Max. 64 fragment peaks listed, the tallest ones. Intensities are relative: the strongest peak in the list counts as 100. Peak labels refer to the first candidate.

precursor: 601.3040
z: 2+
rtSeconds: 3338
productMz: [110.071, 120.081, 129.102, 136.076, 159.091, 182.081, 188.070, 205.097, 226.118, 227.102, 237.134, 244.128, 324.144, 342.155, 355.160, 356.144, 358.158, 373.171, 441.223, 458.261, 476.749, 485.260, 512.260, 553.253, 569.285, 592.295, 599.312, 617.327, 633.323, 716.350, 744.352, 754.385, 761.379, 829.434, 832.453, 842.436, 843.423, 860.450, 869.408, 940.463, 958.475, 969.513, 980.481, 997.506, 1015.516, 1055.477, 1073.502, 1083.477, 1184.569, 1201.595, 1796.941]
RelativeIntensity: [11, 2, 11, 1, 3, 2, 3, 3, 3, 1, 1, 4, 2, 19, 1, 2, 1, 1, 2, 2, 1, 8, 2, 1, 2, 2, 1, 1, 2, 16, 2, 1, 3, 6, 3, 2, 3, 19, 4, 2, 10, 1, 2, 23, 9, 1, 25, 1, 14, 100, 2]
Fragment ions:
y1 +W 205.10
y2 +H 342.16
y3 +V 441.22
y4 +Q 569.29
y5 +F 716.35
y6 +I 829.43
y7 +E 958.48
y8 +D 1073.50
b2 +KD 244.13
b3 +E 373.17
b5 +IF 633.32
b6 +Q 761.38
b7 +V 860.45
b8 +H 997.51
y2-H2O 324.14
y7-H2O 940.46
b2-H2O 226.12
b2-NH3 227.10
b3-H2O 355.16
b3-NH3 356.14
b6-NH3 744.35
b7-H2O 842.44
b7-NH3 843.42
b8-NH3 980.48
a7 832.45
a8 969.51
prec-H2O 2+ 592.30
prec 1201.60
internal VH 237.13
internal DEI 358.16
internal FQVH 512.26
Imm-H 110.07
Imm-F 120.08
Imm-W 159.09
Best match: KDEIFQVHW
ID confidence: firm
Not ruled out: none
Modifications: none | Formula: C57H80N14O15 | Backbone bonds with an ion: 8 of 8 | Source protein: Histone-binding protein RBBP7 (RBBP7, Q16576) | Organism: Homo sapiens | Precursor neutral mass: 1200.593 Da | Stretches of unproven order: none

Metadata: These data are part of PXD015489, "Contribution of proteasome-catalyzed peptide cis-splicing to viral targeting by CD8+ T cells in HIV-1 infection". Taxonomy: Homo sapiens. Enzyme: none (no digestion step). The instrument used was Orbitrap Fusion Lumos.